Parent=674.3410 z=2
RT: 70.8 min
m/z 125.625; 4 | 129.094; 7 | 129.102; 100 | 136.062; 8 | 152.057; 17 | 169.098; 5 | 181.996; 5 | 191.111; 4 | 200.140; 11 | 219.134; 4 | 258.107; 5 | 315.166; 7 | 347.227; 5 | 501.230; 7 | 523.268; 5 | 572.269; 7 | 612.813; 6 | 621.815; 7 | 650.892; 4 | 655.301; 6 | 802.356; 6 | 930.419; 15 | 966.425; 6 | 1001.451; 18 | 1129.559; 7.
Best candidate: KGEGEATEQAKLS
P(correct): 0.99
Formula: C55H94N16O23; Theoretical neutral mass: 1346.6678 Da; Precursor mass error: -0.2 ppm; Bonds covered: 8 of 12; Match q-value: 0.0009; Neutral mass: 1346.667 Da; Stretches of unproven order: K1-E3, G4-E5, T7-E8
Peak labels: [(1001.451, "b10"), (930.419, "b9"), (621.815, "b12^2+"), (501.230, "b5"), (1129.559, "b11"), (572.269, "b6"), (315.166, "b3"), (655.301, "b7-18"), (802.356, "b8"), (612.813, "b12-18^2+"), (347.227, "y3"), (169.098, "b2-17"), (258.107, "internal GEA"), (219.134, "y2")]

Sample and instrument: Cleavage enzyme: trypsin. MS/MS acquired on Q Exactive.